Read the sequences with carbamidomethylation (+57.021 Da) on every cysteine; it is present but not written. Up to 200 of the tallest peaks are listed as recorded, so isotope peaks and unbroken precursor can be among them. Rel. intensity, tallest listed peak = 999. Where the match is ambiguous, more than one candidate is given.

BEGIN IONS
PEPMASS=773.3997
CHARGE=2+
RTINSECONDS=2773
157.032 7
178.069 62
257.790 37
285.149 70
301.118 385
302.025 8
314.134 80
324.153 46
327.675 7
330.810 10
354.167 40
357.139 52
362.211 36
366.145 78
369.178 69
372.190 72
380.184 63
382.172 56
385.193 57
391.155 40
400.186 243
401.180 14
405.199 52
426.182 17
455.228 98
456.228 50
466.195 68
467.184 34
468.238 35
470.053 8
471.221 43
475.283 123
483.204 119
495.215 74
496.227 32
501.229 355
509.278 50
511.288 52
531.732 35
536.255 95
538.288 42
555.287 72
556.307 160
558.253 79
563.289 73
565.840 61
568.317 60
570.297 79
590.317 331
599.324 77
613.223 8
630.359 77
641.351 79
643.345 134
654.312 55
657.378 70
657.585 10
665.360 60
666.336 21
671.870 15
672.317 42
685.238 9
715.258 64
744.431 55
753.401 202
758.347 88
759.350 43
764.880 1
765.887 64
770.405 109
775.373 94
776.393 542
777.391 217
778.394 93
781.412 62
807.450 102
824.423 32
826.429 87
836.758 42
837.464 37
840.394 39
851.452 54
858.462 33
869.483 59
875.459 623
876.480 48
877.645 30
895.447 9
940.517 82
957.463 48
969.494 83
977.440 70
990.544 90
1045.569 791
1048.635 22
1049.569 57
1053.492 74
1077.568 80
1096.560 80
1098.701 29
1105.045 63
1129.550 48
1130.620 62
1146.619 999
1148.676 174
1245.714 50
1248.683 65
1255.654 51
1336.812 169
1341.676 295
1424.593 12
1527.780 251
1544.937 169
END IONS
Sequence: DANVTGLVWDLNTK
Match probability: 0.99
Other possibilities: -
Modifications: none | Calculated mass: 1544.7835 Da | Precursor error: +0.9 ppm | Explained intensity: 46% | Protein: Carbohydrate family 9 binding domain-like (SAMN05444388_101140, A0A1M5FWE4) | Position in protein: 424-437 | Taxon: Flavobacterium johnsoniae | Precursor neutral mass: 1544.785 Da | Order not fixed by the main ion series: D1-N3, N12-K14
Peak identities:
m/z 362.211: y3
m/z 475.283: y4
m/z 590.317: y5
m/z 776.393: y6
m/z 875.459: y7
m/z 1045.569: y9
m/z 1146.619: y10
m/z 301.118: b3
m/z 400.186: b4
m/z 501.229: b5
m/z 558.253: b6
m/z 770.405: b8
m/z 382.172: b4-H2O
m/z 654.312: b7-NH3
m/z 1053.492: b10-H2O
m/z 372.190: a4
m/z 764.880: parent-NH3++
m/z 401.180: internal-VWD
m/z 777.391: y6 M+1
m/z 778.394: y6 M+2

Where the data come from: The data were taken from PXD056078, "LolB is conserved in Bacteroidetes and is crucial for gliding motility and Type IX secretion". The material is from Flavobacterium johnsoniae. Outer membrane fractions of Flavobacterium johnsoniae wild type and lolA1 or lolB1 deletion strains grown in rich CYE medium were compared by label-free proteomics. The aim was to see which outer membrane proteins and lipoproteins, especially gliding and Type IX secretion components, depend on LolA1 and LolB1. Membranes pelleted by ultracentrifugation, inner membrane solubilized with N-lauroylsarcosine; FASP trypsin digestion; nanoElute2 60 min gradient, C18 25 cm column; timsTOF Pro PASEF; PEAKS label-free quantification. The proteins were cleaved with trypsin. The peptides were measured on timsTOF Pro.